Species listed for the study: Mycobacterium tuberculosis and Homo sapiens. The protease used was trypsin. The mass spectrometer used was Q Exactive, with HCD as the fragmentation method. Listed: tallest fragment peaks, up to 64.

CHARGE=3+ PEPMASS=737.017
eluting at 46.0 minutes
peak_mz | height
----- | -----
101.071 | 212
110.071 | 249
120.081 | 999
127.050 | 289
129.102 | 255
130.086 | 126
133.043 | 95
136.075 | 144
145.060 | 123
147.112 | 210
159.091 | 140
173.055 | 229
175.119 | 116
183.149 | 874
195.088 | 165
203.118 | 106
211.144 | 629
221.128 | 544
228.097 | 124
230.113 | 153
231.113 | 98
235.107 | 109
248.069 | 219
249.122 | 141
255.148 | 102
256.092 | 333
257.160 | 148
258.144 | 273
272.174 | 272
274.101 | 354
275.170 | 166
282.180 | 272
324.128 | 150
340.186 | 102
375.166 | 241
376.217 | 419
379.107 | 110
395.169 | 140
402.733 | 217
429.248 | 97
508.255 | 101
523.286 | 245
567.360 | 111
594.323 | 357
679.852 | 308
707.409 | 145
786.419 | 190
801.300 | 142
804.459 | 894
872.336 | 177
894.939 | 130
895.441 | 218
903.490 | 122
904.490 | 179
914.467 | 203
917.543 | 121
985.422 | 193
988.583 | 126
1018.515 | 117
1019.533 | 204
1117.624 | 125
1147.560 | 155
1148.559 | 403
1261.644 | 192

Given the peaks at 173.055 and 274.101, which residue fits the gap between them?
Peak-to-peak difference 101.046; matches threonine (T), residue mass 101.048.

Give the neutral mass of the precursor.
Subtract 1.00728 from the m/z and multiply the result by 3: 2208.029 Da.

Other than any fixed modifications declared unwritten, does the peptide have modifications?
The answer is yes: carbamidomethylation on C6.

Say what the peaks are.
147.112 [y1 +K], 275.170 [y2 +Q], 376.217 [y3 +T], 523.286 [y4 +F], 594.323 [y5 +A], 707.409 [y6 +L], 804.459 [y7 +P], 402.733 [y7(2+)], 917.543 [y8 +L], 988.583 [y9 +A], 1117.624 [y10 +E], 894.939 [y16(2+)], 173.055 [b2 +GD], 274.101 [b3 +T], 129.102 [y1-H2O], 130.086 [y1-NH3], 257.160 [y2-H2O], 258.144 [y2-NH3], 256.092 [b3-H2O], 145.060 [a2], 282.180 [ALP internal], 324.128 [GHE internal], 379.107 [SC(cam)M internal], 395.169 [GHEA internal], 429.248 [PLAF internal], 101.071 [imm Q], 110.071 [imm H], 120.081 [imm F], 133.043 [imm C(cam)], 895.441 [y16(2+)+i]

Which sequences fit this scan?
GDTFSC(cam)MVGHEALPLAFTQK
How sure: 99%

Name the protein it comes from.
Immunoglobulin heavy constant alpha 1 (IGHA1, P01876, Homo sapiens), residues 308 to 327.

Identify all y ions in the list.
y1, y2, y3, y4, y5, y6, y7, y8, y9, y10 and y16.

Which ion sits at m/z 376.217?
The peak at m/z 376.217 is the ion y3, which here means the last 3 residues (TQK), charge 1+.